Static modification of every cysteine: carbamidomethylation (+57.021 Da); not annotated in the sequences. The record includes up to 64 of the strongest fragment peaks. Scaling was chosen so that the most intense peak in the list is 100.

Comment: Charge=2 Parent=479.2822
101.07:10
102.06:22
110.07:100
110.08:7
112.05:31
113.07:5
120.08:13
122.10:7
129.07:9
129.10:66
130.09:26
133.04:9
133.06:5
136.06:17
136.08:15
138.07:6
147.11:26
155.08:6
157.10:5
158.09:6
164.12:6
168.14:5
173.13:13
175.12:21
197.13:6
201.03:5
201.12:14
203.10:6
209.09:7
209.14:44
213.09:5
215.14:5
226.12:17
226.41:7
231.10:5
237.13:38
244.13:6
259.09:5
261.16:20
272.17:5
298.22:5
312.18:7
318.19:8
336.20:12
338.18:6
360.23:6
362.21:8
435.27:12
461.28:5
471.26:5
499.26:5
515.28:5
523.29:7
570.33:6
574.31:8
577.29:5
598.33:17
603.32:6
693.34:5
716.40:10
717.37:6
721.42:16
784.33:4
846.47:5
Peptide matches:
1. HVVVYVNK (confidence 99%)
Formula: C45H72N12O11
Calculated monoisotopic mass: 956.5444 Da
Precursor mass error: +5.7 ppm
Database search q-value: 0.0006
Protein: Elongation factor Tu, mitochondrial (TUFM, P49411)
Residues: 178-185
Organism: Homo sapiens
Neutral mass: 956.550 Da
Termini: one end was not made by the enzyme
Stretches of unproven order: H1-V2
Peak labels: 147.11 [y1] | 261.16 [y2] | 360.23 [y3] | 523.29 [y4] | 721.42 [y6] | 237.13 [b2] | 336.20 [b3] | 435.27 [b4] | 598.33 [b5] | 129.10 [y1-H2O] | 130.09 [y1-NH3] | 244.13 [y2-NH3] | 318.19 [b3-H2O] | 209.14 [a2] | 298.22 [int. VVV] | 362.21 [int. VVY] | 461.28 [int. VVVY] | 110.07 [H immonium] | 136.08 [Y immonium]

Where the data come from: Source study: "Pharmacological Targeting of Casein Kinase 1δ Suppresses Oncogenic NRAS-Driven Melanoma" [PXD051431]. The sample was taken from Homo sapiens. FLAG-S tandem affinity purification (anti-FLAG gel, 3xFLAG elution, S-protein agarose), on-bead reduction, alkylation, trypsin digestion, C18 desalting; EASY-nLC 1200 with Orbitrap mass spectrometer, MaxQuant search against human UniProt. Sample details: strain: SK-MEL-103; material: cells; treatment: bait: FLAG-S-NRAS Q61R; extract: tandem affinity purification (anti-FLAG then S-protein). Digestion: trypsin. Instrument: Q Exactive (fragmentation by HCD).